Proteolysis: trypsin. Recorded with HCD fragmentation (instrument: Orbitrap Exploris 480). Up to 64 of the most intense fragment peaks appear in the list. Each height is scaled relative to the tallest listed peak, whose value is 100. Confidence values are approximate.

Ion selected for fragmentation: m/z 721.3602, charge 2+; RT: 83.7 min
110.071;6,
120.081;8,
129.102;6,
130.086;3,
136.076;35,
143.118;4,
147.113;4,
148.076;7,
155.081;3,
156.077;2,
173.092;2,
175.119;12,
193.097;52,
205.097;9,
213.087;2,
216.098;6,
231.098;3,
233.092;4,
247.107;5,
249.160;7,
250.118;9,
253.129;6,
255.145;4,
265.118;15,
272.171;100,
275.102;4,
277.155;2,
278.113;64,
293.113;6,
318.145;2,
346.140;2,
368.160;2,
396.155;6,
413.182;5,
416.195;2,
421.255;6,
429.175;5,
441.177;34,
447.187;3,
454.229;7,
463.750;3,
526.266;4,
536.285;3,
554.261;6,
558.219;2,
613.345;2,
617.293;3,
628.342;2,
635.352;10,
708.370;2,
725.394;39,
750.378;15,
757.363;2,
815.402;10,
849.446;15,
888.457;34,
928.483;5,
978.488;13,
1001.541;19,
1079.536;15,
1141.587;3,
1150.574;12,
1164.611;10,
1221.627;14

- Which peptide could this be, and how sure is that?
  - (cam)-YGYIYPLQDPR	85%

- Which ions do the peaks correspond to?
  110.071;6 ?,
120.081;8 ?,
129.102;6 ?,
130.086;3 ?,
136.076;35 imm(Y),
143.118;4 ?,
147.113;4 ?,
148.076;7 ?,
155.081;3 ?,
156.077;2 ?,
173.092;2 ?,
175.119;12 y1,
193.097;52 a1,
205.097;9 ?,
213.087;2 int(DP),
216.098;6 ?,
231.098;3 ?,
233.092;4 ?,
247.107;5 ?,
249.160;7 int(YI-CO),
250.118;9 a2,
253.129;6 ?,
255.145;4 y2-NH3,
265.118;15 ?,
272.171;100 y2,
275.102;4 ?,
277.155;2 int(YI),
278.113;64 b2,
293.113;6 ?,
318.145;2 ?,
346.140;2 ?,
368.160;2 ?,
396.155;6 ?,
413.182;5 a3,
416.195;2 ?,
421.255;6 ?,
429.175;5 ?,
441.177;34 b3,
447.187;3 ?,
454.229;7 int(PLQD),
463.750;3 ?,
526.266;4 a4,
536.285;3 ?,
554.261;6 b4,
558.219;2 ?,
613.345;2 ?,
617.293;3 ?,
628.342;2 y5,
635.352;10 ?,
708.370;2 y6-NH3,
725.394;39 y6,
750.378;15 ?,
757.363;2 ?,
815.402;10 ?,
849.446;15 ?,
888.457;34 y7,
928.483;5 ?,
978.488;13 ?,
1001.541;19 y8,
1079.536;15 ?,
1141.587;3 ?,
1150.574;12 ?,
1164.611;10 y9,
1221.627;14 y10

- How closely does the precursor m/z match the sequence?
  The theoretical value, m/z 721.3592, yields a relative error of +1.4 ppm.

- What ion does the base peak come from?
  The signal at m/z 272.171 is annotated y2: the last 2 residues (PR), charge 1+.

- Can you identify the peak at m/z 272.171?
  At m/z 272.171: y2, corresponding to the last 2 residues (PR), charge 1+.

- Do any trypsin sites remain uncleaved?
  Missed sites: 0.